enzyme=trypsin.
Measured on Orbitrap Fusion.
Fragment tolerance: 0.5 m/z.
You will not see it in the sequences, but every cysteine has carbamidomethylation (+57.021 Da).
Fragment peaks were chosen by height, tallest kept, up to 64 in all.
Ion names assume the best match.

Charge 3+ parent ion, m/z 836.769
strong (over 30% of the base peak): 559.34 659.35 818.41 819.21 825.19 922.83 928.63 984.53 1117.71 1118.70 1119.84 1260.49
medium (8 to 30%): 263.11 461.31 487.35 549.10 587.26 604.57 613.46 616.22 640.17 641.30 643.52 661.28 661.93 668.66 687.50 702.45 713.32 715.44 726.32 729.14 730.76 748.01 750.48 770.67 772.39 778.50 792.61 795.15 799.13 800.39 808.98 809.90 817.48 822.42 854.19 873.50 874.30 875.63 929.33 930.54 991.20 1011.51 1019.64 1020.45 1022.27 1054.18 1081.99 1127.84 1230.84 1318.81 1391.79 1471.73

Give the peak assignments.
mz,ion
461.31,b4
487.35,y5
559.34,y11 2+
616.22,y12 2+
640.17,b12 2+
659.35,y7
661.28,b6
687.50,b13-H2O 2+
818.41,b15 2+
873.50,y9
1011.51,b19 2+
1117.71,y11
1118.70,y11 isotope
1230.84,y12
1391.79,b13

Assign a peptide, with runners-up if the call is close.
MELSSLTQTSISLPFITATADGPK
Chance of being right: 99%

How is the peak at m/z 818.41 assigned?
The peak at m/z 818.41 comes from b15 2+, that is, the first 15 residues (MELSSLTQTSISLPF), charge 2+.

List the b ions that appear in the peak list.
b4, b6, b12, b13, b15 and b19.

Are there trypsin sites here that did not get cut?
None present.

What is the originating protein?
Uncharacterized protein (KP509_36G024300, A0A8T2QBC0), residues 345 to 368.